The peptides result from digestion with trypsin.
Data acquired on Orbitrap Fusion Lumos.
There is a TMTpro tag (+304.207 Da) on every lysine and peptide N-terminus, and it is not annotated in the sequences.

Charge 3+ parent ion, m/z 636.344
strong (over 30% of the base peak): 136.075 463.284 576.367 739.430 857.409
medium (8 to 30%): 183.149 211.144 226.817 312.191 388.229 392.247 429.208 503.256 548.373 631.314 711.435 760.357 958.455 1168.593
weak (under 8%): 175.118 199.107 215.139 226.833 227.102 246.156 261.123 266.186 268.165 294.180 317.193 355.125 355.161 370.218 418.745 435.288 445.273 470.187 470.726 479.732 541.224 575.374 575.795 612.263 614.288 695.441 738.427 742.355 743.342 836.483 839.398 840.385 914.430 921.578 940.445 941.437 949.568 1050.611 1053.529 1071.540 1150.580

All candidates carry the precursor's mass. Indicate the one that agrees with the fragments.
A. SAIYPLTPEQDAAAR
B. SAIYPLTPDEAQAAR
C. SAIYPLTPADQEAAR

SAIYPLTPEQDAAAR, labeled A.

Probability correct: 99%
Peak labels:
* 576.37 = b3
* 739.43 = b4
* 857.41 = y8
* 463.28 = b2
* 136.08 = Y immonium
* 388.23 = y4
* 631.31 = y6
* 958.46 = y9
* 429.21 = y8 2+
* 760.36 = y7
* 312.19 = int(PLT)
* 211.14 = int(PL)
* 183.15 = int(PL-CO)
* 548.37 = a3
* 711.44 = a4
* 1168.59 = y11
* 392.25 = b1
* 503.26 = y5
* 1071.54 = y10
* 175.12 = y1
* 199.11 = int(TP)
* 227.10 = int(PE)
* 949.57 = b6
* 355.16 = int(PEQ)
* 370.22 = y4-H2O
* 435.29 = a2
* 317.19 = y3
* 470.19 = int(PEQD)
* 614.29 = y6-NH3
* 445.27 = b2-H2O
* 215.14 = int(LT)
* 1150.58 = y11-H2O
* 294.18 = int(PLT-H2O)
* 479.73 = y9 2+
* 840.39 = y8-NH3
* 470.73 = y9-H2O 2+
* 541.22 = int(PEQDA)
* 246.16 = y2
* 1053.53 = y10-H2O
* 575.80 = y11-H2O 2+
* 836.48 = b5
* 940.45 = y9-H2O
* 839.40 = y8-H2O
* 612.26 = int(PEQDAA)
* 261.12 = int(YP)
* 941.44 = y9-NH3
* 1050.61 = b7